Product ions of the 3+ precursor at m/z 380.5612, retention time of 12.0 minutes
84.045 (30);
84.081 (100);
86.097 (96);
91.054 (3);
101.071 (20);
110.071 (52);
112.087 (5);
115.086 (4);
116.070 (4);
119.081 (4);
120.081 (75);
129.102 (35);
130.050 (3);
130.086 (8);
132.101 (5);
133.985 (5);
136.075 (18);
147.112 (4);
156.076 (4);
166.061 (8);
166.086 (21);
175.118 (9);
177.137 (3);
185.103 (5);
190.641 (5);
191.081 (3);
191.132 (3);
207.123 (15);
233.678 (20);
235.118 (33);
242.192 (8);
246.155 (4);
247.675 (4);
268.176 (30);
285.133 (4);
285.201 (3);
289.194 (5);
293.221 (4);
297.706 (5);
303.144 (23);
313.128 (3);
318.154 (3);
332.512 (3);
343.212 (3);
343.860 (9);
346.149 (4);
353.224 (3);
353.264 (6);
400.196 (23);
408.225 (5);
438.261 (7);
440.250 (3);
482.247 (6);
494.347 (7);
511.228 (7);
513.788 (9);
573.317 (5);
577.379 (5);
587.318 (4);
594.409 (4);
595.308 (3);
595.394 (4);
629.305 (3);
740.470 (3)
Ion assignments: 166.09 = y1+ +F, 303.14 = y2+ +H, 400.20 = y3+ +P, 629.31 = y5+ +TQ, 285.20 = b2+ +KR, 740.47 = b6+, 285.13 = y2-H2O+, 511.23 = y4-NH3+, 268.18 = b2-NH3+, 190.64 = b3-H2O++, 191.13 = b3-NH3++, 494.35 = b4-NH3+, 247.68 = b4-NH3++, 594.41 = b5-H2O+, 595.39 = b5-NH3+, 297.71 = b5-H2O++, 207.12 = internal PH-CO, 235.12 = internal PH, 440.25 = internal LTQP, 84.05 = imm(Q-NH3), 84.08 = imm(K-NH3), 86.10 = imm(L/I), 101.07 = imm(Q), 110.07 = imm(H), 112.09 = imm(R-NH3), 120.08 = imm(F)
Ranked matches:
* KRILTQPHF	99%
Modifications: none
Chemical formula: C53H86N16O12
Calculated monoisotopic mass: 1138.6611 Da
Precursor error: +0.6 ppm
Share of listed intensity explained: 71%
Bond coverage: 5 of 8
Protein: Peripheral plasma membrane protein CASK (CASK, O14936)
Residues: 429-437
Precursor neutral mass: 1138.662 Da
Residues whose order the peaks leave open: K1-R2, T5-Q6

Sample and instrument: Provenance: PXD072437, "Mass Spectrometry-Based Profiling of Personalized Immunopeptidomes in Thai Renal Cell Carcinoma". Origin (species): Homo sapiens. Experimental condition: material: kidney tumour tissue; clinical group: renal cell carcinoma; extract: HLA class I immunopeptides (W6/32 immunoprecipitation); fraction: 2. No protease digestion was performed before the peptides were measured. Which instrument? Q Exactive HF.